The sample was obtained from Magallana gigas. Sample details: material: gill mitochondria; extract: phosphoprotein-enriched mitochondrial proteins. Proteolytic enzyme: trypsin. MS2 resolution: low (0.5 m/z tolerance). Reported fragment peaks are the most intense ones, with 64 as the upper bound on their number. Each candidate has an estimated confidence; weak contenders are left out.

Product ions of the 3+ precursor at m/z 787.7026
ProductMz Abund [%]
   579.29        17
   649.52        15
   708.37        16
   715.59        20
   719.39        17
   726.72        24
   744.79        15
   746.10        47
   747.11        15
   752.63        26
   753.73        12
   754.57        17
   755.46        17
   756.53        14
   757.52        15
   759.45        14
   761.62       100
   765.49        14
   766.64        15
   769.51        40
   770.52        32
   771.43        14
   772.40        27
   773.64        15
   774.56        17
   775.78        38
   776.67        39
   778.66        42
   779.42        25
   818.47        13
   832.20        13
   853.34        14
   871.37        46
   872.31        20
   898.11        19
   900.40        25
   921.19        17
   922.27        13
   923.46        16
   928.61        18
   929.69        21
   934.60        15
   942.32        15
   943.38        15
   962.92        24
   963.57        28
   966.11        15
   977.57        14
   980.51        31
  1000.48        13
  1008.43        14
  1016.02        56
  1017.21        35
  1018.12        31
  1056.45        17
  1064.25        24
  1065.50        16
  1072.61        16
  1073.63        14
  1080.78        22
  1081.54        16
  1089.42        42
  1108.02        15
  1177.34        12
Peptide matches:
1) SITEQNVYEIQNAYENGFNK - 90%
Modifications: none
Molecular formula: C103H153N27O37
Theoretical neutral mass: 2360.0921 Da
Precursor neutral mass: 2360.086 Da
Peak annotations: b13++ (746.10), y7+ (871.37), b7+ (772.40), y7+ iso1 (872.31), y5+ (579.29), y9+ (1056.45), y6+ (708.37), b19++ (1108.02), y8+ (942.32), y11++ (649.52), y16++ (966.11), b17++ (977.57)